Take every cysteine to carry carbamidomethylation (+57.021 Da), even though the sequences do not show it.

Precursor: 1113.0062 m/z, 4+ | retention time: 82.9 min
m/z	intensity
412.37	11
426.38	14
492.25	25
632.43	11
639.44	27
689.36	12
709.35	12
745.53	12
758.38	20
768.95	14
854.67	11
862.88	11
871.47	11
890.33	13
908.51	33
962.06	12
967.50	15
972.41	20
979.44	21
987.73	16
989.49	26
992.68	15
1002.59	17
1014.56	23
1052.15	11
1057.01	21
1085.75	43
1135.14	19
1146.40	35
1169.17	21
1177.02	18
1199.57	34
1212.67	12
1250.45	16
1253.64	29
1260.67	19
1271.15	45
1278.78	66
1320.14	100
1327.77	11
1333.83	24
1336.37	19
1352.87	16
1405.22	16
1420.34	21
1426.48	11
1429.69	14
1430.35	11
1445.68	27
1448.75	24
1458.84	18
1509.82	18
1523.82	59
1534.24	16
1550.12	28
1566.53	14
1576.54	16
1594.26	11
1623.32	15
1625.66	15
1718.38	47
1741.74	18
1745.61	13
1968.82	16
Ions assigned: 492.25 -> y4 | 639.44 -> y5 +F | 1014.56 -> y8 +CSQ | 871.47 -> y15(2+) | 1057.01 -> y18(2+) +SFH | 1085.75 -> y19(2+) +G | 1135.14 -> y20(2+) +V | 1250.45 -> y22(2+) +TE | 1278.78 -> y23(2+) +G | 1336.37 -> y24(2+) +D | 972.41 -> y26(3+) +GW | 745.53 -> b7 | 908.51 -> b8 +Y | 1333.83 -> b12 | 1169.17 -> b22(2+) | 1212.67 -> b23(2+) +S | 979.44 -> b27(3+) | 1718.38 -> b32(2+) | 1271.15 -> b35(3+) +CSQ | 1320.14 -> b36(3+) +F | 1448.75 -> y26-H2O(2+) | 1199.57 -> y21(2+) or b33(3+)
Rank 1: KGELSDDYPSLQAMGWDGTEVGSFHVQSGAWVCSQFPGYR
Confidence in the match: 90%
Chemical formula: C197H282N52O63S2
Calculated monoisotopic mass: 4447.9903 Da
Error: +1.2 ppm
Share of listed intensity explained: 48%
Backbone bonds with an ion: 16 of 39
Organism: Rattus norvegicus

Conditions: The material is from Rattus norvegicus. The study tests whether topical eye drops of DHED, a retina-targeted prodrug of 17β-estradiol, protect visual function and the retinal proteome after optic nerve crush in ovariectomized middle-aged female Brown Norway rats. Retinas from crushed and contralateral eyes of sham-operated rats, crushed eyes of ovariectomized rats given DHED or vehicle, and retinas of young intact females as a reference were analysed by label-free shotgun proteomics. Recorded for this sample: strain: Brown Norway; material: retina. Enzymatic digestion was performed using trypsin. Tandem mass spectra were obtained on LTQ Orbitrap Velos. Fragment m/z values are accurate only to about 0.5.